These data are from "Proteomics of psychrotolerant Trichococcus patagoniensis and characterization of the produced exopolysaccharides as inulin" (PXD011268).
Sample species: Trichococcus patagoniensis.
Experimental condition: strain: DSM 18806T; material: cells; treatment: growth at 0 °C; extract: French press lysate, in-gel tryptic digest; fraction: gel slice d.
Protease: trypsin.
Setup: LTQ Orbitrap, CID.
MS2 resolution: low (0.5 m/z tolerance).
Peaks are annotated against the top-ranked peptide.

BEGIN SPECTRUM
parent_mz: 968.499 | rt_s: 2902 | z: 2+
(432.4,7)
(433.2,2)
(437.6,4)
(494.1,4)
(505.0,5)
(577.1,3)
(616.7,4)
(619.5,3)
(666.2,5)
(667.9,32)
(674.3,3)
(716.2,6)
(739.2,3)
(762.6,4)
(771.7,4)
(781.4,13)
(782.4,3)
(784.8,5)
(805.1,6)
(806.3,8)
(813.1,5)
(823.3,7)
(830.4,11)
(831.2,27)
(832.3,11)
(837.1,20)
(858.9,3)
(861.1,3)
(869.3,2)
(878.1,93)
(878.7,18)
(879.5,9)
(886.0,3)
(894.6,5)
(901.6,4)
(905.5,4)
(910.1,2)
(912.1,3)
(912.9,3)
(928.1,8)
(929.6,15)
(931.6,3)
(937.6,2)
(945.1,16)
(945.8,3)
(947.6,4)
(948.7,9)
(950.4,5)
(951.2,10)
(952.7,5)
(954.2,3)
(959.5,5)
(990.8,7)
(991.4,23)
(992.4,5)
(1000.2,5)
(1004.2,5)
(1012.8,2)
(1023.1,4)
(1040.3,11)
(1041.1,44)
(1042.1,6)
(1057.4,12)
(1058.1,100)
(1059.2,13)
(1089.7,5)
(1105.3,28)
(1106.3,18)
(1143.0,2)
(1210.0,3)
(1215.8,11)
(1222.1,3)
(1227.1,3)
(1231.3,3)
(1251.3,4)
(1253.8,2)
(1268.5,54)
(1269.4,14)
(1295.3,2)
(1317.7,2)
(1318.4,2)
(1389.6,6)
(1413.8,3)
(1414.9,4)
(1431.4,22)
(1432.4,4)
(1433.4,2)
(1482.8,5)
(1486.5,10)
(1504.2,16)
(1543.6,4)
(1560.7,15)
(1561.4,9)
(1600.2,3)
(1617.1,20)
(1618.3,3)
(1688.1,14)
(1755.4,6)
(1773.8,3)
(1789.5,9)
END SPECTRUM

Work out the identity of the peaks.
mz,ion
781.4,y7
878.1,y8 +P
991.4,y9 +L
1105.3,y10 +N
1268.5,y11 +Y
1431.4,y12 +Y
1560.7,y13 +E
837.1,y14^2 +I
505.0,b4
667.9,b5 +Y
831.2,b6 +Y
945.1,b7 +N
1058.1,b8 +L
1318.4,b10 +PY
1789.5,b15
1543.6,y13-NH3
813.1,b6-H2O
928.1,b7-NH3
1040.3,b8-H2O
1041.1,b8-NH3
1486.5,b12-H2O
782.4,y7 iso1
832.3,b6 iso1
992.4,y9 iso1
1042.1,b8-NH3 iso1
1059.2,b8 iso1
1106.3,y10 iso1
1269.4,y11 iso1
1432.4,y12 iso1

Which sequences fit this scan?
DFIEYYNLPYSVIATK
Certainty: 99%
Other possibilities: none found

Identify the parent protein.
Probable GTP-binding protein EngB (engB, A0A2T5ILL3), residues 128 to 143.

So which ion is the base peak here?
The peak at m/z 1058.1 is b8: the first 8 residues (DFIEYYNL), charge 1+.

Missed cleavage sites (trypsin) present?
No site was missed.

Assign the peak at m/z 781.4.
The ion y7 gives the peak at m/z 781.4; it corresponds to the last 7 residues (YSVIATK), charge 1+.